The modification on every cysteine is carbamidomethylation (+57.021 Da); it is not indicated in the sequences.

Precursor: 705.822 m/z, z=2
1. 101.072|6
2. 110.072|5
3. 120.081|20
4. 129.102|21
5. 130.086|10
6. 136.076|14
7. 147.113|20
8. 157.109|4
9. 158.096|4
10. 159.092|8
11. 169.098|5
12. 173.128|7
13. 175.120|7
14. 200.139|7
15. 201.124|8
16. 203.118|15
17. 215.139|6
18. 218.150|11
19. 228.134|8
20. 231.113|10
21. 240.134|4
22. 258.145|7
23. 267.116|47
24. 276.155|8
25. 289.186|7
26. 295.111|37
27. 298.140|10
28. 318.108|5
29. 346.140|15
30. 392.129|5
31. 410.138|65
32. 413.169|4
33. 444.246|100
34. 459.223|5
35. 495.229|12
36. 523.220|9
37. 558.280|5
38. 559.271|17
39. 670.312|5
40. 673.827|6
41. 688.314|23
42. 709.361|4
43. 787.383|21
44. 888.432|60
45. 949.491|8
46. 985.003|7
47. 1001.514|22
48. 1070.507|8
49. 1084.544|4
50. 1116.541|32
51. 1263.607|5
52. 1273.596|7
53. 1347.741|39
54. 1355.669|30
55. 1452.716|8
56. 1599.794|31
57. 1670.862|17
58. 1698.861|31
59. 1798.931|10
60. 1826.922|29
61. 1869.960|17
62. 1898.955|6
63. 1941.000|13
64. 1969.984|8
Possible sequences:
1. M[Oxidation]FDITVEDPAEK, fairly confident
Modifications: oxidation on M1; Molecular formula: C61H95N13O23S; Bond coverage: 10 of 11; Source protein: Proline--tRNA ligase (SMACR_01158, A0A8S8ZFQ8); Protein positions: 272-283; Protein's organism: Sordaria macrospora; Observed mass: 1409.629 Da
Fragment ions:
1. 101.072|6 (unknown)
2. 110.072|5 (unknown)
3. 120.081|20 (immonium F)
4. 129.102|21 (y1-H2O)
5. 130.086|10 (y1-NH3)
6. 136.076|14 (unknown)
7. 147.113|20 (y1)
8. 157.109|4 (unknown)
9. 158.096|4 (unknown)
10. 159.092|8 (unknown)
11. 169.098|5 (int. PA)
12. 173.128|7 (int. TV-CO)
13. 175.120|7 (unknown)
14. 200.139|7 (unknown)
15. 201.124|8 (int. TV)
16. 203.118|15 (unknown)
17. 215.139|6 (int. IT)
18. 218.150|11 (unknown)
19. 228.134|8 (unknown)
20. 231.113|10 (b2-CH4SO)
21. 240.134|4 (unknown)
22. 258.145|7 (y2-H2O)
23. 267.116|47 (a2)
24. 276.155|8 (y2)
25. 289.186|7 (unknown)
26. 295.111|37 (b2)
27. 298.140|10 (int. PAE)
28. 318.108|5 (unknown)
29. 346.140|15 (b3-CH4SO)
30. 392.129|5 (b3-H2O)
31. 410.138|65 (b3)
32. 413.169|4 (int. EDPA)
33. 444.246|100 (y4)
34. 459.223|5 (b4-CH4SO)
35. 495.229|12 (a4)
36. 523.220|9 (b4)
37. 558.280|5 (unknown)
38. 559.271|17 (y5)
39. 670.312|5 (unknown)
40. 673.827|6 (prec-CH4SO++)
41. 688.314|23 (y6)
42. 709.361|4 (unknown)
43. 787.383|21 (y7)
44. 888.432|60 (y8)
45. 949.491|8 (unknown)
46. 985.003|7 (unknown)
47. 1001.514|22 (y9)
48. 1070.507|8 (unknown)
49. 1084.544|4 (unknown)
50. 1116.541|32 (y10)
51. 1263.607|5 (y11)
52. 1273.596|7 (unknown)
53. 1347.741|39 (unknown)
54. 1355.669|30 (unknown)
55. 1452.716|8 (unknown)
56. 1599.794|31 (unknown)
57. 1670.862|17 (unknown)
58. 1698.861|31 (unknown)
59. 1798.931|10 (unknown)
60. 1826.922|29 (unknown)
61. 1869.960|17 (unknown)
62. 1898.955|6 (unknown)
63. 1941.000|13 (unknown)
64. 1969.984|8 (unknown)

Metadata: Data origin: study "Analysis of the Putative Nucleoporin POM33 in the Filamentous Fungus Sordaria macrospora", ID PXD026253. The analysed material came from Sordaria macrospora. Sample details: material: mycelium; medium: biomalt maize medium (BMM), liquid; time: 3 days growth; extract: anti-TagRFP-T pulldown, in-gel tryptic digest. Enzymatic digestion was performed using trypsin. Instrument used: Q Exactive HF. Fragment m/z values are singly charged equivalents where a charge could be assigned, and as recorded otherwise.